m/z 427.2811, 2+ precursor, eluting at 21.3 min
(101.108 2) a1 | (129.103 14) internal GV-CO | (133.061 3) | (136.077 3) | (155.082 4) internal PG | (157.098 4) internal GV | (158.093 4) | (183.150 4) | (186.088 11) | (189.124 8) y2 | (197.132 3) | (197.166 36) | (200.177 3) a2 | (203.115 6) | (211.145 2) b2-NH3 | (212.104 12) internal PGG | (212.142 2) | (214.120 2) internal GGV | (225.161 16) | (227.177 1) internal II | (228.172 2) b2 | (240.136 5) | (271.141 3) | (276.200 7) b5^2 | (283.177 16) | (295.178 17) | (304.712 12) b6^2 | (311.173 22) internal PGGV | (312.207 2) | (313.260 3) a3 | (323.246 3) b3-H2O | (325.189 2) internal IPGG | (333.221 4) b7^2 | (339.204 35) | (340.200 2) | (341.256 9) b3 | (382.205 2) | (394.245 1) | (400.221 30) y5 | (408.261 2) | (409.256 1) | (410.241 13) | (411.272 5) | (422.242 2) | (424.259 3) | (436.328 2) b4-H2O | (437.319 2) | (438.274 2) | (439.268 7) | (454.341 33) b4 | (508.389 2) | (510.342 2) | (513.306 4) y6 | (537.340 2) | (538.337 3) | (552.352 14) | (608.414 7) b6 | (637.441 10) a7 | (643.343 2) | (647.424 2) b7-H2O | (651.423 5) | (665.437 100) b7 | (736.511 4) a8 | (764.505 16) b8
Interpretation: KVIIPGGVA [very strong]
Calculated mass: 852.5433 Da; Error: +5.1 ppm; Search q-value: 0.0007; Residues the ladder does not order: K1-V2

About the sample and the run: Sample organism: Desulfofundulus sp. TPOSR. Conditions of this sample: strain: TPOSR (DSM 110707); genome: GCF_011393055.1; material: cells; treatment: lactate (20 mM) as electron donor; time: mid-exponential phase. The digesting enzyme was trypsin. Note that the data were acquired on Orbitrap Exploris 480 with HCD fragmentation.